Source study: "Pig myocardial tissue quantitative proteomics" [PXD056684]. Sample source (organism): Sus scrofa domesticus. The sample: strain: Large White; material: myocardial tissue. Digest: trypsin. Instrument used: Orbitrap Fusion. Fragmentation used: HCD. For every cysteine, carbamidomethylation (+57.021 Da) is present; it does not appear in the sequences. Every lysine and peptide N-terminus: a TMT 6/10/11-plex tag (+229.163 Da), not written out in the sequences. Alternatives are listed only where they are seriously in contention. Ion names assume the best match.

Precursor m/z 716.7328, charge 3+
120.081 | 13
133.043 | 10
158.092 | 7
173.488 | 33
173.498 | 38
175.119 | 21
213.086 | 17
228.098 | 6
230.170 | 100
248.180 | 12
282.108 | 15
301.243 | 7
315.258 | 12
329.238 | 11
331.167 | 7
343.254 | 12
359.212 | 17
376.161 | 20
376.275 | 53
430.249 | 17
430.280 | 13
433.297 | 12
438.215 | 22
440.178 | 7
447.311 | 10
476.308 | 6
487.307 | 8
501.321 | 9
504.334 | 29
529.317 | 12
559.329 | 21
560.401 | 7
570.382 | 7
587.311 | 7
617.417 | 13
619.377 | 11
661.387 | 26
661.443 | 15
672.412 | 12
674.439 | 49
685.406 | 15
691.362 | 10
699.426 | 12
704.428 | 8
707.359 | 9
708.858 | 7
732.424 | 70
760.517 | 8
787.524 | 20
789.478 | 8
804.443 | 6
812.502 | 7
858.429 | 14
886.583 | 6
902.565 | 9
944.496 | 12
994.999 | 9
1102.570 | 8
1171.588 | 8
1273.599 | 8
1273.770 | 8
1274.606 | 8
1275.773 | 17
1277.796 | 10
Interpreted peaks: 376.275 [y1+]; 504.334 [y2+]; 617.417 [y3+]; 674.439 [y4+]; 787.524 [y5+]; 886.583 [y6+]; 559.329 [y8++]; 329.238 [b1+]; 476.308 [b2+]; 661.387 [b4+]; 732.424 [b5+]; 944.496 [b7+]; 1102.570 [b9+]; 487.307 [y2-NH3+]; 301.243 [a1+]; 704.428 [a5+]; 120.081 [immonium F]; 133.043 [immonium C(cam)]; 230.170 [cleaved tag]
Putative peptide: VFANAPDSACVIGLQK (99%)
Mods: only the fixed ones
Calculated mass: 2147.1815 Da
Backbone bonds with an ion: 13 of 15
Precursor neutral mass: 2147.177 Da